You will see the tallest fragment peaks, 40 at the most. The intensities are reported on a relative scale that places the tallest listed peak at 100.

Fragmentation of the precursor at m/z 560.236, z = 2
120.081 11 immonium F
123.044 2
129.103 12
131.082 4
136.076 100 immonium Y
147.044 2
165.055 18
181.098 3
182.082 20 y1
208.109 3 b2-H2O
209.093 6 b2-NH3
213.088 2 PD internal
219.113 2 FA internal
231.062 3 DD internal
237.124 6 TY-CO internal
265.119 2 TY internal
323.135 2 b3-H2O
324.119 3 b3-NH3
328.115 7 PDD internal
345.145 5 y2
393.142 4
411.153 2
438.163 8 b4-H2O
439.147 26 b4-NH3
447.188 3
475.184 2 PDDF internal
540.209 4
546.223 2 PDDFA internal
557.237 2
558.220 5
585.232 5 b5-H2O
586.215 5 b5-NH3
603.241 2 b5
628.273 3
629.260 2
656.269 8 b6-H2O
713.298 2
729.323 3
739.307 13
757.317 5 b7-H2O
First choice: QPDDFATYY (90%)
PTMs: none; Molecular formula: C52H66N10O18; Matched intensity: 74%; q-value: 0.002; Measured neutral mass: 1118.457 Da

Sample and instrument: The sample comes from Homo sapiens. Sample details: material: lung tumor tissue; clinical group: non-small cell lung carcinoma; extract: MHC class I immunoprecipitation (W6/32), eluted peptides. The peptides were measured without protease digestion. Tandem mass spectra were obtained on orbitrap.